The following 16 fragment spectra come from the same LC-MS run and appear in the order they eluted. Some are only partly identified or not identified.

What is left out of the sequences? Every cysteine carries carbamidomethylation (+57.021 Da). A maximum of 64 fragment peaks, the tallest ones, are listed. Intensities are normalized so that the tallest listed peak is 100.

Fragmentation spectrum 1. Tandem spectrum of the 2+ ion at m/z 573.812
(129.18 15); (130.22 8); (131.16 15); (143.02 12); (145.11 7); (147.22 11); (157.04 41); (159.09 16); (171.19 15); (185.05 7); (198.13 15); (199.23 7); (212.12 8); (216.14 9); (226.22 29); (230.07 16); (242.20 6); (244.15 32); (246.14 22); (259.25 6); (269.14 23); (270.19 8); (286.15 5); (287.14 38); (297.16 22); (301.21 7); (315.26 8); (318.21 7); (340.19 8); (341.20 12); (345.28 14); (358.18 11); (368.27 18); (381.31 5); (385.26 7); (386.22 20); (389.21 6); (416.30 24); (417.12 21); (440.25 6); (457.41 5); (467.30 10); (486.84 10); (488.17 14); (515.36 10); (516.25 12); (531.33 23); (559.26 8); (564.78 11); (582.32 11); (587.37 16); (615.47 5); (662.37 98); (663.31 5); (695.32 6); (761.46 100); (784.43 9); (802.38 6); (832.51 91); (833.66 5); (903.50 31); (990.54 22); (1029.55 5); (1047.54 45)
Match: VGSAAVMDAVVK, probability 99%
Chemical formula: C49H87N13O16S
Calculated mass: 1145.6114 Da
Precursor neutral mass: 1145.609 Da
Fragment annotation:
147.22,y_1
246.14,y_2
345.28,y_3
416.30,y_4
531.33,y_5
662.37,y_6
761.46,y_7
381.31,y_7++
832.51,y_8
903.50,y_9
990.54,y_10
1047.54,y_11
157.04,b_2
244.15,b_3
315.26,b_4
386.22,b_5
802.38,b_9
1029.55,y_11-H2O
226.22,b_3-H2O
297.16,b_4-H2O
368.27,b_5-H2O
467.30,b_6-H2O
784.43,b_9-H2O
216.14,a_3
287.14,a_4
358.18,a_5
129.18,a_2 or y_1-H2O
564.78,precursor-H2O++
663.31,y_6 isotope
833.66,y_8 isotope

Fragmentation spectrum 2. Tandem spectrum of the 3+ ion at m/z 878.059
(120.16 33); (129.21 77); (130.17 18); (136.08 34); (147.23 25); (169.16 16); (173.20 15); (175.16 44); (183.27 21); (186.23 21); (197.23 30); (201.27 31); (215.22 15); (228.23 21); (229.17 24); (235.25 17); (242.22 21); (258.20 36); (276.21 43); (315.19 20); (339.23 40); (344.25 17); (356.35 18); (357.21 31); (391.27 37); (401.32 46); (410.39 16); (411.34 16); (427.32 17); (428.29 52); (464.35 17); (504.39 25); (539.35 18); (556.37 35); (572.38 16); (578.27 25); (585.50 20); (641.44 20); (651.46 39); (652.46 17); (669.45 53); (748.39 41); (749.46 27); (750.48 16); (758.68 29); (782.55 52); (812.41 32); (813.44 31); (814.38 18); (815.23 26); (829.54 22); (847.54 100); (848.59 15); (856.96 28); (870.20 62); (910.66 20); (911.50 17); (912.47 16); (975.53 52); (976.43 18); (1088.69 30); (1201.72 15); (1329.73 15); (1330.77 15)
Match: EVQVPHEVDFMTASSYGSGM[Oxidation]STTR, probability 75%; or EVQVPHEVDFM[Oxidation]TASSYGSGMSTTR, probability 10%
The site of the modification is ambiguous.
Precursor neutral mass: 2631.155 Da
Fragment annotation for the first candidate:
175.16,y_1
276.21,y_2
464.35,y_4
812.41,y_8
975.53,y_9
229.17,b_2
357.21,b_3
410.39,b_7++
829.54,b_15++
258.20,y_2-H2O
339.23,b_3-H2O
201.27,a_2
428.29,a_4
120.16,immonium F
136.08,immonium Y
976.43,y_9 isotope

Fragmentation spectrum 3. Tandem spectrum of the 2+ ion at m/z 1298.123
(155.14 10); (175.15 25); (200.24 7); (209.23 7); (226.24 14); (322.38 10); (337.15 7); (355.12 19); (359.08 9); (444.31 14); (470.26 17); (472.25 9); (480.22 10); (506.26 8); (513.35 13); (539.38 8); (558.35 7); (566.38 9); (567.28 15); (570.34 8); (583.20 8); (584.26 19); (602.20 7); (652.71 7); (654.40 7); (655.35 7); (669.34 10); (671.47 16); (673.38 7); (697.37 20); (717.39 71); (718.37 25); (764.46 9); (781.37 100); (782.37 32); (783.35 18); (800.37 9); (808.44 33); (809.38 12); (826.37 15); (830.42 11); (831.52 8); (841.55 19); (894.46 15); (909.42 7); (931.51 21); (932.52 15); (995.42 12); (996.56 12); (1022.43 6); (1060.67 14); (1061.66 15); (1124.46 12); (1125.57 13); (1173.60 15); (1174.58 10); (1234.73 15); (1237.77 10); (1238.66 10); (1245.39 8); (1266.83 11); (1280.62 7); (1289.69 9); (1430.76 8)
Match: [Acetyl]-AKEDNIEMQGTVLETLPNTM[Oxidation]FR, probability 90%
Chemical formula: C110H179N29O39S2
Calculated mass: 2594.2356 Da
Precursor neutral mass: 2594.231 Da
Fragment annotation:
175.15,y_1
322.38,y_2
570.34,y_4
781.37,y_6
894.46,y_7
995.42,y_8
1124.46,y_9
1237.77,y_10
583.20,b_5-NH3
782.37,y_6 isotope

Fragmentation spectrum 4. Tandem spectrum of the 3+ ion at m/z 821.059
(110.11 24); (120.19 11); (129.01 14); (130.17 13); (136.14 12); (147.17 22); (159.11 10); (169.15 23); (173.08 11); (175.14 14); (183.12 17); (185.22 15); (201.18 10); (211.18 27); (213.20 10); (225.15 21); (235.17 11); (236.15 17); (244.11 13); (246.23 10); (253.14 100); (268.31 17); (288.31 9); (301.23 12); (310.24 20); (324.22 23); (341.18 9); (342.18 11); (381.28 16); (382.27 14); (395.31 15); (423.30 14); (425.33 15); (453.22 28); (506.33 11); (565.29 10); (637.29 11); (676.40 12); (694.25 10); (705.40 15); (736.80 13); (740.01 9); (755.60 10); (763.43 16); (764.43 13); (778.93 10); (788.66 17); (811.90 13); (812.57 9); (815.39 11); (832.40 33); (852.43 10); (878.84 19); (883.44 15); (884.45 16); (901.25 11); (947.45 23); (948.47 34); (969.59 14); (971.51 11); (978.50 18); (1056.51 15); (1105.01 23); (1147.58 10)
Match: DHPAVNAPVIEMMSHPDNPYVK, probability 99%
Chemical formula: C108H165N29O33S2
Calculated mass: 2460.1566 Da
Precursor neutral mass: 2460.155 Da
Fragment annotation:
147.17,y_1
246.23,y_2
506.33,y_4
832.40,y_7
969.59,y_8
1056.51,y_9
878.84,y_15++
971.51,y_17++
1105.01,y_20++
253.14,b_2
211.18,b_4++
705.40,b_7
978.50,b_18++
235.17,b_2-H2O
883.44,b_9-H2O
884.45,b_9-NH3
225.15,a_2
110.11,immonium H
136.14,immonium Y

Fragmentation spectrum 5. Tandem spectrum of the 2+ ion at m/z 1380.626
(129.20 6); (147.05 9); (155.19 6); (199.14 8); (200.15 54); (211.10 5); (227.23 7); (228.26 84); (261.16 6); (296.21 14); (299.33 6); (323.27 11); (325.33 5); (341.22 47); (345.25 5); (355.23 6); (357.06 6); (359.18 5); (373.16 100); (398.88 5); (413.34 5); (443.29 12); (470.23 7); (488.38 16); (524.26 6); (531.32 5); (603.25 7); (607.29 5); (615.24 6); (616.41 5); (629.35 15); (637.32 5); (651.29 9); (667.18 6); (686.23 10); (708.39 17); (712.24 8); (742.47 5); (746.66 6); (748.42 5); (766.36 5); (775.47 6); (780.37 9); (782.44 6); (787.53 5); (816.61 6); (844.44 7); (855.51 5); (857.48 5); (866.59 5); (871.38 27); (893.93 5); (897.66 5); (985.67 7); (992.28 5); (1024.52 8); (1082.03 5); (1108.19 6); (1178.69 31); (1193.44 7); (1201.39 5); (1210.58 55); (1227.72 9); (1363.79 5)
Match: NLIPPTM[Oxidation]WGYNDDIKDYGYDPEK, probability 90%
Chemical formula: C125H178N28O41S
Calculated mass: 2759.2425 Da
Precursor neutral mass: 2759.237 Da
Fragment annotation:
147.05,y_1
373.16,y_3
488.38,y_4
651.29,y_5
708.39,y_6
871.38,y_7
1227.72,y_10
1210.58,y_20++
228.26,b_2
341.22,b_3
129.20,y_1-H2O
355.23,y_3-H2O
470.23,y_4-H2O
211.10,b_2-NH3
323.27,b_3-H2O
766.36,b_7-NH3
200.15,a_2

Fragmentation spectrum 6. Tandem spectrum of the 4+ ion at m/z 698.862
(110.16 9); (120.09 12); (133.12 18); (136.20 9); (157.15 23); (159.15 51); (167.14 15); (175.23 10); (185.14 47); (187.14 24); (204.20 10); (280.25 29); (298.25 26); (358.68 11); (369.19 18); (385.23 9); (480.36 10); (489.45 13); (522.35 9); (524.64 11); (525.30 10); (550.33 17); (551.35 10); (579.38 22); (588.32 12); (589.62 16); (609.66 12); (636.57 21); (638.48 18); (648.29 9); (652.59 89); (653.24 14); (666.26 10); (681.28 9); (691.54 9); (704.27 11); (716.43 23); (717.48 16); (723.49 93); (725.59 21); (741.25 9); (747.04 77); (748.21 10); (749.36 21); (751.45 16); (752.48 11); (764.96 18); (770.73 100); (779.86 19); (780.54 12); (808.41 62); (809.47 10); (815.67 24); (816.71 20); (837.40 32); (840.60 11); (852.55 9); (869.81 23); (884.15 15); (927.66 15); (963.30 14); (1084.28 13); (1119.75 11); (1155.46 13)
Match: SVPSIAAGNAASHAIGLGQM[Oxidation]NLHGYLAR, probability 99%
Chemical formula: C120H194N38O37S
Calculated mass: 2791.4188 Da
Precursor neutral mass: 2791.419 Da
Fragment annotation:
175.23,y_1
522.35,y_4
579.38,y_5
716.43,y_6
638.48,y_11++
779.86,y_14++
815.67,y_15++
884.15,y_16++
927.66,y_17++
963.30,y_18++
704.27,y_20+++
1084.28,y_21++
1119.75,y_22++
747.04,y_22+++
1155.46,y_23++
770.73,y_23+++
808.41,y_24+++
837.40,y_25+++
869.81,y_26+++
187.14,b_2
157.15,y_1-H2O
159.15,a_2
723.49,y_13++ or y_21+++
110.16,immonium H
136.20,immonium Y

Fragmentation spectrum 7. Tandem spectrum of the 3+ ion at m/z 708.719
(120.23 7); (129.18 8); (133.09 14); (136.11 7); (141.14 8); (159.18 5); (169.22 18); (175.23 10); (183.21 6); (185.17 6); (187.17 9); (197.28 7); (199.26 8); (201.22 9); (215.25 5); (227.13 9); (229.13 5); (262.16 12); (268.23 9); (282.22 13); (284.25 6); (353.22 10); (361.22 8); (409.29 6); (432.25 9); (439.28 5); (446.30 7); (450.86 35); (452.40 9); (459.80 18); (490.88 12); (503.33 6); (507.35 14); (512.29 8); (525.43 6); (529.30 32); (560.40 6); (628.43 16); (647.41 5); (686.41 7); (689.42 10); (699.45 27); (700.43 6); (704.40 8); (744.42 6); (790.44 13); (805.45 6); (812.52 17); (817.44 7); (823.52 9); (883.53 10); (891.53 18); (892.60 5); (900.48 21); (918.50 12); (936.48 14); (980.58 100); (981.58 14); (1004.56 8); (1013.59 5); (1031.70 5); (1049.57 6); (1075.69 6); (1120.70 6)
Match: NM[Oxidation]VAAGSGITLLPALAVPQER, probability 99%
Chemical formula: C92H158N26O29S
Calculated mass: 2123.1409 Da
Precursor neutral mass: 2123.135 Da
Fragment annotation:
175.23,y_1
529.30,y_4
628.43,y_5
699.45,y_6
812.52,y_7
883.53,y_8
980.58,y_9
490.88,y_9++
262.16,b_2
361.22,b_3
503.33,b_5
560.40,b_6
647.41,b_7
704.40,b_8
817.44,b_9
918.50,b_10
459.80,b_10++
1031.70,b_11
512.29,y_4-NH3
1075.69,y_10-H2O
686.41,b_8-H2O
900.48,b_10-H2O
450.86,b_10-H2O++
1013.59,b_11-H2O
507.35,b_11-H2O++
432.25,y_3 or b_4
700.43,y_6 isotope
981.58,y_9 isotope

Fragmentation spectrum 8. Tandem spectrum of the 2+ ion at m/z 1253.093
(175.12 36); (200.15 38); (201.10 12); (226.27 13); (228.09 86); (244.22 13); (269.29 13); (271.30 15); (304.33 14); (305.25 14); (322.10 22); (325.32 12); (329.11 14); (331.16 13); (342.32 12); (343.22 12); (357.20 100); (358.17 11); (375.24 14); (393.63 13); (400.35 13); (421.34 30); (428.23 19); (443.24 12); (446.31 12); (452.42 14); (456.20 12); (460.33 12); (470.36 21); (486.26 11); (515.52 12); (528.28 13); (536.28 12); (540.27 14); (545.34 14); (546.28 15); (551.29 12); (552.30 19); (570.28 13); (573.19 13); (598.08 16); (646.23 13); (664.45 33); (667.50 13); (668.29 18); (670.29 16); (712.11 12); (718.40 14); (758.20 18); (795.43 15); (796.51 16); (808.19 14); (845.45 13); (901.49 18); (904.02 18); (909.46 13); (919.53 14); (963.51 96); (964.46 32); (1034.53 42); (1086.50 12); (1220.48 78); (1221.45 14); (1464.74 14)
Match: NIEVNGPTTDMIGEAPAMQDVFR, probability 99%
Chemical formula: C106H169N29O37S2
Calculated mass: 2504.1676 Da
Precursor neutral mass: 2504.171 Da
Fragment annotation:
175.12,y_1
322.10,y_2
421.34,y_3
536.28,y_4
664.45,y_5
795.43,y_6
963.51,y_8
1034.53,y_9
1220.48,y_11
667.50,y_12++
1464.74,y_13
228.09,b_2
357.20,b_3
456.20,b_4
570.28,b_5
552.30,b_5-H2O
909.46,b_9-NH3
200.15,a_2
329.11,a_3
428.23,a_4
358.17,b_3 isotope
964.46,y_8 isotope
1221.45,y_11 isotope

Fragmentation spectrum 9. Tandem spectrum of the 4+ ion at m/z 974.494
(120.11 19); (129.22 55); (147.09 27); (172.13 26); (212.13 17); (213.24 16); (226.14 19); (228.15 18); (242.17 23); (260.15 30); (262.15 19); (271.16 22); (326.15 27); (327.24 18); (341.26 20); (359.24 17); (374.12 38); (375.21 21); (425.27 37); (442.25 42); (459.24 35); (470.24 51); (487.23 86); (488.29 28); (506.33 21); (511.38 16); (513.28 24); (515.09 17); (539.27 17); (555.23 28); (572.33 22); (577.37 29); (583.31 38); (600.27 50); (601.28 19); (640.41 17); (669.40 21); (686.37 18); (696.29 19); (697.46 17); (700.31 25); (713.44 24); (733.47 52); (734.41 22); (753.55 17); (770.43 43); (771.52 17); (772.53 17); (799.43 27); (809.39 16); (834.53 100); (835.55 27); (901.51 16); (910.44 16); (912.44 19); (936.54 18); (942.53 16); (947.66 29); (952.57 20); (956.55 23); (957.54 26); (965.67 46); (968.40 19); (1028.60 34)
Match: SGDNIILNM[Oxidation]PNNVTFDSSSATLKPAGADTLTGVAM[Oxidation]VLK, probability 90%
Chemical formula: C166H276N44O59S2
Calculated mass: 3893.9391 Da
Precursor neutral mass: 3893.947 Da
Fragment annotation:
147.09,y_1
359.24,y_3
506.33,y_4
577.37,y_5
733.47,y_7
834.53,y_8
947.66,y_9
901.51,y_18++
374.12,b_4
487.23,b_5
600.27,b_6
713.44,b_7
129.22,y_1-H2O
341.26,y_3-H2O
470.24,b_5-NH3
583.31,b_6-NH3
809.39,b_8-H2O
459.24,a_5
572.33,a_6
242.17,y_2-H2O or b_3-H2O
260.15,b_3 or y_2
799.43,a_8 or y_24+++
120.11,immonium F
601.28,b_6 isotope
734.41,y_7 isotope
835.55,y_8 isotope

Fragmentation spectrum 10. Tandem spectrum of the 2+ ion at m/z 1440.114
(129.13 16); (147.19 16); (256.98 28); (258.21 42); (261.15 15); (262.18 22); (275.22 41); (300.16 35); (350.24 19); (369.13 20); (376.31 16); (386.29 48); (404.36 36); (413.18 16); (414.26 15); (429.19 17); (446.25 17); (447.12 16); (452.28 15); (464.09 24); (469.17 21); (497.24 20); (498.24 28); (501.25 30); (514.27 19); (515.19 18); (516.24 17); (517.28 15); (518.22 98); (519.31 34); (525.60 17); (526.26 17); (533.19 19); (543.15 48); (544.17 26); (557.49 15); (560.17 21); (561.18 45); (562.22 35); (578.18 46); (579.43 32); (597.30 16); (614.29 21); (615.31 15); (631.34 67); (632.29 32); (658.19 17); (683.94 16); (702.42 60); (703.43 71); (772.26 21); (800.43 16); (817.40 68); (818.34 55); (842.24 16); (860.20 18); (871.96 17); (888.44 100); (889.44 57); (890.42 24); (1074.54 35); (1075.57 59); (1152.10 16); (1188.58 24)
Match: SDM[Oxidation]NNPSDENTGALDDLWADALNEQK, probability 90%
Chemical formula: C117H179N33O50S
Calculated mass: 2878.2199 Da
Precursor neutral mass: 2878.213 Da
Fragment annotation:
147.19,y_1
275.22,y_2
404.36,y_3
518.22,y_4
631.34,y_5
702.42,y_6
817.40,y_7
888.44,y_8
1074.54,y_9
350.24,b_3
464.09,b_4
578.18,b_5
129.13,y_1-H2O
501.25,y_4-NH3
614.29,y_5-NH3
800.43,y_7-NH3
560.17,b_5-H2O
561.18,b_5-NH3
658.19,b_6-NH3
860.20,b_8-NH3
519.31,y_4 isotope
632.29,y_5 isotope
889.44,y_8 isotope

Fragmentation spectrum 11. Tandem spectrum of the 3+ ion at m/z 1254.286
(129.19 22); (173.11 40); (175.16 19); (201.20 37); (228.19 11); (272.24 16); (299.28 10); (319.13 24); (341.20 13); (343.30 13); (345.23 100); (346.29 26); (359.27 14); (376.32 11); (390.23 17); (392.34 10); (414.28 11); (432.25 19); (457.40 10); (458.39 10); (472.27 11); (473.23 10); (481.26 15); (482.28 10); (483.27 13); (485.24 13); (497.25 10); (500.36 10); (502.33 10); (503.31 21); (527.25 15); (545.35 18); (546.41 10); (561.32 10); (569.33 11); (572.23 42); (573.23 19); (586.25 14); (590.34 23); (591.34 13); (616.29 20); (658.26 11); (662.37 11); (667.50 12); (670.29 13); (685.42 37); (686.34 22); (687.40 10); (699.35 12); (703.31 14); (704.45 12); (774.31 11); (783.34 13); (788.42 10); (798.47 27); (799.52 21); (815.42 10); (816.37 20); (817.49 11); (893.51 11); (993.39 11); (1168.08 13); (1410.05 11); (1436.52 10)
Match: TVASCALLQAATQLGYQTVGYKPVASGSEM[Oxidation]TTDGLR, probability 90%
Chemical formula: C160H262N44O56S2
Calculated mass: 3759.8448 Da
Precursor neutral mass: 3759.836 Da
Fragment annotation:
175.16,y_1
345.23,y_3
561.32,y_5
662.37,y_6
993.39,y_19++
201.20,b_2
272.24,b_3
359.27,b_4
590.34,b_6
703.31,b_7
341.20,b_4-H2O
572.23,b_6-H2O
685.42,b_7-H2O
798.47,b_8-H2O
173.11,a_2
816.37,b_8 or y_23+++
573.23,b_6-H2O isotope

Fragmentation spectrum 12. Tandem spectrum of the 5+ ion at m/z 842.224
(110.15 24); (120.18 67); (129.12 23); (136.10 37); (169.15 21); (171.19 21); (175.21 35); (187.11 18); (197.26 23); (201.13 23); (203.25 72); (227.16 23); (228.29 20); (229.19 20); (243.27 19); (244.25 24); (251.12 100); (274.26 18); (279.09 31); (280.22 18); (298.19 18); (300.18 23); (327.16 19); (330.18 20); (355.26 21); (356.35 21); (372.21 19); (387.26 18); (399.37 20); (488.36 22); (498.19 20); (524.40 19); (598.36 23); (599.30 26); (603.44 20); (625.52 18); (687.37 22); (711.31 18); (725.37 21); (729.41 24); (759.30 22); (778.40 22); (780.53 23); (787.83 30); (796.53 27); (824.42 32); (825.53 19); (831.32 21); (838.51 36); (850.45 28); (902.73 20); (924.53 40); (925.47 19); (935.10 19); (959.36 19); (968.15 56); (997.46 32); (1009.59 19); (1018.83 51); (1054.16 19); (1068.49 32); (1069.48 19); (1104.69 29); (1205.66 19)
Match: FMAQM[Oxidation]LTHISGDKPVTILTATSGDTGAAVAHAFYGLENVR, probability 45%; or FMAQM[Oxidation]LTHLSGDKPVTILTATSGDTGAAVAHAFYGLENVR, probability 45%
The I/L forms fit the peaks equally well.
Precursor neutral mass: 4206.084 Da
Fragment annotation for the first candidate:
175.21,y_1
274.26,y_2
687.37,y_6
850.45,y_7
997.46,y_8
1068.49,y_9
1205.66,y_10
603.44,y_10++
924.53,y_18++
968.15,y_19++
1018.83,y_20++
1054.16,y_21++
1104.69,y_22++
279.09,b_2
1009.59,y_20-H2O++
959.36,b_8-NH3
251.12,a_2
110.15,immonium H
120.18,immonium F
136.10,immonium Y
1069.48,y_9 isotope

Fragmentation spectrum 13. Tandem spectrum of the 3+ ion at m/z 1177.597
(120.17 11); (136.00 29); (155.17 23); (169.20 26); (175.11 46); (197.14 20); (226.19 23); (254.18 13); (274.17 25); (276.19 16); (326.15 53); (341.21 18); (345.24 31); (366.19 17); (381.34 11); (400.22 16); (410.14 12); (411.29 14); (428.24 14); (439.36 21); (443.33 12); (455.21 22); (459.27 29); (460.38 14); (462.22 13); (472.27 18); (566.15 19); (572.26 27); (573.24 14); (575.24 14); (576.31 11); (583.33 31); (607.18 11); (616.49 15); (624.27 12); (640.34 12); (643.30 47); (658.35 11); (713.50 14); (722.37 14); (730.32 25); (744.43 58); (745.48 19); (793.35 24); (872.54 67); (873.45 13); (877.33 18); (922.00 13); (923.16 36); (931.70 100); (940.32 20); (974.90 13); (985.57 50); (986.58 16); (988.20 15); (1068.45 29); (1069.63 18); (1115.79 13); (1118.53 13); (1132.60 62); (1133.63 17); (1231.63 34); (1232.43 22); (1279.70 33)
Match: AGEGIFM[Oxidation]AFQYPVEIPGVSNQFFLQTALNAVR, probability 99%
Chemical formula: C163H244N40O46S
Calculated mass: 3529.7704 Da
Precursor neutral mass: 3529.769 Da
Fragment annotation:
175.11,y_1
274.17,y_2
345.24,y_3
459.27,y_4
572.26,y_5
643.30,y_6
744.43,y_7
872.54,y_8
985.57,y_9
1132.60,y_10
1279.70,y_11
640.34,y_11++
931.70,y_17++
988.20,y_18++
428.24,b_5
575.24,b_6
722.37,b_7
793.35,b_8
940.32,b_9
1068.45,b_10
1231.63,b_11
410.14,b_5-H2O
400.22,a_5
120.17,immonium F
136.00,immonium Y
573.24,y_5 isotope
745.48,y_7 isotope
873.45,y_8 isotope
986.58,y_9 isotope
1069.63,b_10 isotope
1133.63,y_10 isotope

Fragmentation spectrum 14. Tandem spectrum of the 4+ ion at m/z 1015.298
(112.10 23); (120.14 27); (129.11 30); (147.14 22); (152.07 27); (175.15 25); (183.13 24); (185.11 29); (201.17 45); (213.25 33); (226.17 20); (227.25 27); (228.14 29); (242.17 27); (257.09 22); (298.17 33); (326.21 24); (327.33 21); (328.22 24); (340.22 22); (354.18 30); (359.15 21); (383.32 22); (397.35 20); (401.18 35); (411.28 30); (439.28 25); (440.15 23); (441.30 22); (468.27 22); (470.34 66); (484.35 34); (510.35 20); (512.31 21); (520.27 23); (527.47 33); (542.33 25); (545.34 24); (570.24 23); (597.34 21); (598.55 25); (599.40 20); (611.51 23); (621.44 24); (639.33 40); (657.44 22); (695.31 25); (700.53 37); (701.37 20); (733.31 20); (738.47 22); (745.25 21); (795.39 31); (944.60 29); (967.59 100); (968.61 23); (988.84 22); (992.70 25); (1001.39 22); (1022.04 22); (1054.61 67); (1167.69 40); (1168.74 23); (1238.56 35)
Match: EVPEAIVGAGTVLNPQQLAEVTEAGAQFAISPGLTEPLLK, probability 85%; or EVPDAIIGAGTVLNPQQLAEVTEAGAQFAISPGLTEPLLK, probability 5%
More than one sequence is compatible with the scan.
Chemical formula: C182H297N45O59
Calculated mass: 4057.1623 Da
Precursor neutral mass: 4057.163 Da
Fragment annotation for the first candidate:
147.14,y_1
470.34,y_4
599.40,y_5
700.53,y_6
967.59,y_9
484.35,y_9++
1054.61,y_10
1167.69,y_11
1238.56,y_12
1022.04,y_20++
326.21,b_3
639.33,b_6
738.47,b_7
795.39,b_8
129.11,y_1-H2O
242.17,y_2-H2O
201.17,a_2
298.17,a_3
120.14,immonium F
701.37,y_6 isotope
968.61,y_9 isotope
1168.74,y_11 isotope

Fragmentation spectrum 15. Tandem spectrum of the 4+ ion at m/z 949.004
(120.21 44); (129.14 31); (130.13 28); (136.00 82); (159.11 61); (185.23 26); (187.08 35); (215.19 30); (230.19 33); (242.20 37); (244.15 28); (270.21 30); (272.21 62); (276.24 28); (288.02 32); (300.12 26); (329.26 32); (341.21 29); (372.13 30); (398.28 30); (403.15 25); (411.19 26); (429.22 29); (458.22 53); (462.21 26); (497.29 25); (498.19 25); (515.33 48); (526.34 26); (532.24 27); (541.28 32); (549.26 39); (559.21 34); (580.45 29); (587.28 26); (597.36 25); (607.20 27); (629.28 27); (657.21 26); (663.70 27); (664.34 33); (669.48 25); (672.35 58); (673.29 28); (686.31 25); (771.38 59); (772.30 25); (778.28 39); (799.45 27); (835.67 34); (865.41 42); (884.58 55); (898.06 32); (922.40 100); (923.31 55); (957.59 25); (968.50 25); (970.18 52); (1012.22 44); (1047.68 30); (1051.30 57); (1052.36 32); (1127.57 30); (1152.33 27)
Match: APGALELFLGNAGTAMRPLAAALCLGQNEIVLTGEPR with an M+1 precursor, probability 80%; or APGALELFLGNAGTAMRPLAAALCLGQDEIVLTGEPR, probability 10%
More than one sequence is compatible with the scan.
Precursor neutral mass: 3791.987 Da (M+1 peak)
Fragment annotation for the first candidate:
272.21,y_2
458.22,y_4
559.21,y_5
672.35,y_6
771.38,y_7
1127.57,y_10
270.21,b_6++
799.45,b_8
1012.22,b_21++
884.58,y_8 or b_18++
1047.68,b_22++ or y_30+++
120.21,immonium F
673.29,y_6 isotope
772.30,y_7 isotope

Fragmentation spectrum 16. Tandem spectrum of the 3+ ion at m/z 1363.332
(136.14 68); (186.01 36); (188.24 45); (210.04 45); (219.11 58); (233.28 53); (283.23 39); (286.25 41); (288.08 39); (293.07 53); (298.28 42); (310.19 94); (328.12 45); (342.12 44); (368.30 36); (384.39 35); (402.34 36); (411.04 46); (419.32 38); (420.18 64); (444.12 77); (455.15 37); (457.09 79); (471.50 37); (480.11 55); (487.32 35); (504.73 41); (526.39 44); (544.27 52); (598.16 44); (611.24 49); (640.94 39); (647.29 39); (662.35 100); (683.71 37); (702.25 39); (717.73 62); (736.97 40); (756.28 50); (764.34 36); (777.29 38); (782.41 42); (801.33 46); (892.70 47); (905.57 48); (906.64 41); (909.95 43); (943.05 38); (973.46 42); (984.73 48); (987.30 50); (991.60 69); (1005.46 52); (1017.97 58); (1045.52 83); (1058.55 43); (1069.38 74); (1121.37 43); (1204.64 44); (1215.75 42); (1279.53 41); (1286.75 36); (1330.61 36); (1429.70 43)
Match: GFYAEHDGKPFFDGLVEFM[Oxidation]TSGPIVVSVLESENAVQR, probability 90%
Chemical formula: C185H275N45O58S
Calculated mass: 4086.9673 Da
Precursor neutral mass: 4086.974 Da
Fragment annotation:
402.34,y_3
1045.52,y_9
1330.61,y_12
1429.70,y_13
943.05,y_18++
368.30,b_3
1005.46,b_9
756.28,b_13++
136.14,immonium Y

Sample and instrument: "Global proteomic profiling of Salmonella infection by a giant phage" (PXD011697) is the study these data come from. The sample: organism: Salmonella enterica serovar Typhimurium; material: cells; medium: M9CA medium with glucose. Digestion of the proteins employed trypsin. The mass spectrometer was Orbitrap Fusion Lumos. Fragment m/z values are accurate only to about 0.5.